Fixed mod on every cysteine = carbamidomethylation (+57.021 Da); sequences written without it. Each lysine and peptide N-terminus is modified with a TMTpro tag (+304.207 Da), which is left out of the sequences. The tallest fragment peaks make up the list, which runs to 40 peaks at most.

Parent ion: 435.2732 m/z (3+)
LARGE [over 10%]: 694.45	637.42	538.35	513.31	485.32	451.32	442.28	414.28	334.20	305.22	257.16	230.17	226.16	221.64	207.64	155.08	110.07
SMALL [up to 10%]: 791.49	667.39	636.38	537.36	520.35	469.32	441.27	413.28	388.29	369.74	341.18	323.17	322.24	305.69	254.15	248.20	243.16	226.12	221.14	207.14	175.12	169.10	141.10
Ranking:
1. HAPGVSK, 99%
Mods: only the fixed ones
Chemical formula: C46[13C]14H100N12[15N]4O15
Calculated monoisotopic mass: 1302.7905 Da
Precursor mass error: +5.6 ppm
Intensity explained: 82%
Bond coverage: 6 of 6
Protein match: Microtubule-associated protein 1A (Map1a, Q9QYR6)
Residues: 1029-1035
Species: Mus musculus
Observed mass: 1302.798 Da
Peaks accounted for:
442.28,b(1)
538.35,y(2)
513.31,b(2)
155.08,internal PG
221.64,b(1)(2+)
414.28,a(1)
694.45,y(4)
451.32,y(1)
305.22,tag ion
334.20,b(4)(2+)
257.16,b(2)(2+)
110.07,imm H
637.42,y(3)
485.32,a(2)
667.39,b(4)
791.49,y(5)
254.15,internal PGV
305.69,b(3)(2+)
141.10,internal AP-28
226.12,internal APG
169.10,internal AP
341.18,internal PGVS
520.35,y(2)-18

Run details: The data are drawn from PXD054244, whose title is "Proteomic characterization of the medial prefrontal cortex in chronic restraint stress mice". The material is from Mus musculus. The sample: material: medial prefrontal cortex. Digestion was done with trypsin. Instrument of acquisition: Orbitrap Fusion Lumos.